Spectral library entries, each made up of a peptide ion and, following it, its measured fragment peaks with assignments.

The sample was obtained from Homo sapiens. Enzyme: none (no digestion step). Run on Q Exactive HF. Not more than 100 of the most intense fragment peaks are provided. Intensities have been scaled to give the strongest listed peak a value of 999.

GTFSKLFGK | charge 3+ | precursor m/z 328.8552
69.0453, 39; 69.0705, 55; 70.0657, 40; 71.0861, 22; 71.5120, 21; 71.5160, 20
72.0813, 351; 74.0606, 198 "y1++"; 81.0703, 118; 84.0449, 50; 84.0812, 489 "immonium K-NH3"; 85.0653, 31
85.1015, 20; 86.0605, 156; 86.0968, 879 "immonium L/I"; 95.0859, 29; 96.0446, 62; 98.9845, 474
101.1078, 30 "immonium K"; 102.0915, 75; 104.0709, 20; 110.0710, 23; 113.0711, 160; 114.5652, 20
120.0809, 841 "immonium F"; 123.1169, 440; 129.0545, 24; 129.1022, 999 "y1-H2O"; 130.0863, 120 "y1-NH3"; 131.0814, 254 "a2"
141.0656, 33 "b2-H2O"; 143.0939, 309; 145.0493, 92; 147.1126, 138 "y1"; 156.1018, 39; 157.0964, 25
157.1336, 25; 159.0646, 23; 159.0764, 75 "b2"; 159.1126, 29; 162.0764, 33; 162.0910, 22
174.9918, 121; 176.9894, 60; 184.1332, 67; 185.1655, 22; 186.1237, 38 "y2-H2O"; 190.1244, 170
193.1383, 37; 198.1234, 20; 199.1821, 66; 200.1394, 20; 202.1071, 597; 204.1338, 149 "y2"
207.1127, 57; 216.1194, 110; 217.4845, 25; 221.0851, 30; 221.1274, 56; 225.0415, 60
227.1392, 30; 228.1224, 21; 231.1499, 24; 239.0942, 189; 243.1466, 165; 245.1494, 61
250.1534, 88; 256.8258, 35; 257.1605, 36; 260.1126, 27; 260.1391, 25; 261.4980, 40
264.6672, 26; 284.1855, 52; 294.1801, 32; 296.6938, 20 "y5++"; 302.1978, 20; 311.2072, 20
324.2165, 30; 335.2414, 21; 340.2076, 52 "y6++"; 346.9728, 22; 351.2016, 146 "y3"; 402.2108, 97
413.7447, 28 "y7++"; 416.2272, 58; 417.2363, 20; 430.7568, 22; 441.2522, 27; 445.2534, 42
459.2703, 20; 464.2855, 112 "y4"; 466.2722, 36; 476.2872, 24 "int(FSKL)"; 522.8122, 21; 592.3786, 42 "y5"
604.3088, 33; 679.4119, 89 "y6"; 732.4011, 34; 860.5016, 22
Chance of being right: 99%